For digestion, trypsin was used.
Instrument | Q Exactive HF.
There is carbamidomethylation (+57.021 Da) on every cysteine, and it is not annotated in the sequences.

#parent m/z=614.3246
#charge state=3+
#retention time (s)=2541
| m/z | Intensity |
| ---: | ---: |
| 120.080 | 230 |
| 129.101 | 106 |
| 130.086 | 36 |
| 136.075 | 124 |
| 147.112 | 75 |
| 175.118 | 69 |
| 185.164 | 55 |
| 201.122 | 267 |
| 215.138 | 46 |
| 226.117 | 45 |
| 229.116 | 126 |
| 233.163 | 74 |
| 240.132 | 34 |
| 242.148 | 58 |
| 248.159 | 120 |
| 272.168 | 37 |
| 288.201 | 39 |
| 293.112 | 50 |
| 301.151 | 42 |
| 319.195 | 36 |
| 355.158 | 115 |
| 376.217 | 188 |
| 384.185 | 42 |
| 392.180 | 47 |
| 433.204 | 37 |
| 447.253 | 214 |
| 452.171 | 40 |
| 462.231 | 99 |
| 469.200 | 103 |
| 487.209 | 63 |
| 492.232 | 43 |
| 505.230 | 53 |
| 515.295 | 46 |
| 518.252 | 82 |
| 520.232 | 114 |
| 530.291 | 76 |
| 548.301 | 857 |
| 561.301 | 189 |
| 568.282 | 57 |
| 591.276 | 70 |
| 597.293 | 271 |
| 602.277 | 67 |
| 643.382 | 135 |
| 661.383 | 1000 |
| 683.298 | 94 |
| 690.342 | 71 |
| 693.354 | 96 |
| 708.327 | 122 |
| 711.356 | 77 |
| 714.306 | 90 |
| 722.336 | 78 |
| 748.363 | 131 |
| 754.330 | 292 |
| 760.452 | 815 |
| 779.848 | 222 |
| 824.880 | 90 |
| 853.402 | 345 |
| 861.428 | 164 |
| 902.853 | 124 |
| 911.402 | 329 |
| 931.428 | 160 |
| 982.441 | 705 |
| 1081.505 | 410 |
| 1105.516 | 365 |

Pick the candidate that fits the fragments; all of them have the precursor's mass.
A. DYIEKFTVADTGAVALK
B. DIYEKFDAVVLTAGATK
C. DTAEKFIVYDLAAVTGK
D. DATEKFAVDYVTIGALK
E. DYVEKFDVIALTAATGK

Answer: B

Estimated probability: 0.99
Fragment ions:
120.080 → Imm-F
129.101 → y1-H2O+
130.086 → y1-NH3+
136.075 → Imm-Y
147.112 → y1+
201.122 → a2+
215.138 → internal LT
229.116 → b2+
248.159 → y2+
293.112 → internal YE
301.151 → internal TAGA
319.195 → y3+
376.217 → y4+
392.180 → b3+
433.204 → internal FDAV
447.253 → y5+
462.231 → internal KFDA
520.232 → internal EKFD
530.291 → y6-H2O+
548.301 → y6+
661.383 → y7+
760.452 → y8+
911.402 → b7+
982.441 → b8+
1081.505 → b9+